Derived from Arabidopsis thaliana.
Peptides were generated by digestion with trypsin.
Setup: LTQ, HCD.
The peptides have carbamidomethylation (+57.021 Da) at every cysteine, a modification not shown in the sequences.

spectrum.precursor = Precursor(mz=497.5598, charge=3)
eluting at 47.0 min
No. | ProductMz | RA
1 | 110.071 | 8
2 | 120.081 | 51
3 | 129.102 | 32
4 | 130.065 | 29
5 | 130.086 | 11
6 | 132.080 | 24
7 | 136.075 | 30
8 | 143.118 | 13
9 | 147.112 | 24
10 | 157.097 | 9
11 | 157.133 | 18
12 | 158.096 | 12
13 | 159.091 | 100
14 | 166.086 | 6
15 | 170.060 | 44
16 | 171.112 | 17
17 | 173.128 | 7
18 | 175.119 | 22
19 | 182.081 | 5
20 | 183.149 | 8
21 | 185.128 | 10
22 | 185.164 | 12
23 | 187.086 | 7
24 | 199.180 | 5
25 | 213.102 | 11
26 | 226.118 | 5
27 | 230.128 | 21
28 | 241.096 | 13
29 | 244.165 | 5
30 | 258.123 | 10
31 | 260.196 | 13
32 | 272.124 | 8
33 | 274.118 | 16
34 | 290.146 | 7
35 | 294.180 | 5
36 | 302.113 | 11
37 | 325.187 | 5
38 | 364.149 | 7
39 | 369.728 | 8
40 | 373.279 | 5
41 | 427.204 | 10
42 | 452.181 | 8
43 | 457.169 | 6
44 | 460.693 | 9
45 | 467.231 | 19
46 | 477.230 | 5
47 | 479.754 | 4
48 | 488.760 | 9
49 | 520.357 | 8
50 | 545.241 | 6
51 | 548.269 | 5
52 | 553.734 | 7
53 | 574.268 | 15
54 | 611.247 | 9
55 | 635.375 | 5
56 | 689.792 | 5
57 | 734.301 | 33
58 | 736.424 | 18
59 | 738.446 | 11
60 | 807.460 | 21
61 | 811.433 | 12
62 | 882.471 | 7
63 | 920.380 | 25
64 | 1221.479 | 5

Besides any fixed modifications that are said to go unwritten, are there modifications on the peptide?
No, there is none to report.

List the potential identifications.
LGVDWWCFHDR
Chance of being right: 99%

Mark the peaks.
imm. H: 110.071
imm. F: 120.081
a(2): 143.118
imm. W: 159.091
b(2): 171.112
y(1): 175.119
int GVD: 272.124
y(2): 290.146
y(3): 427.204
y(6)-NH3++: 452.181
y(6)++: 460.693
y(7)++: 553.734
y(4): 574.268
y(8)++: 611.247
y(5): 734.301
y(6): 920.380
y(8): 1221.479

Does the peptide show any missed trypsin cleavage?
None.

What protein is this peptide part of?
Xylose isomerase (XYLA, Q9FKK7), residues 134 to 144 (shared; other genes: 4).

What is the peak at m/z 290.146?
The peak at m/z 290.146 belongs to y(2), i.e. the last 2 residues (DR), charge 1+.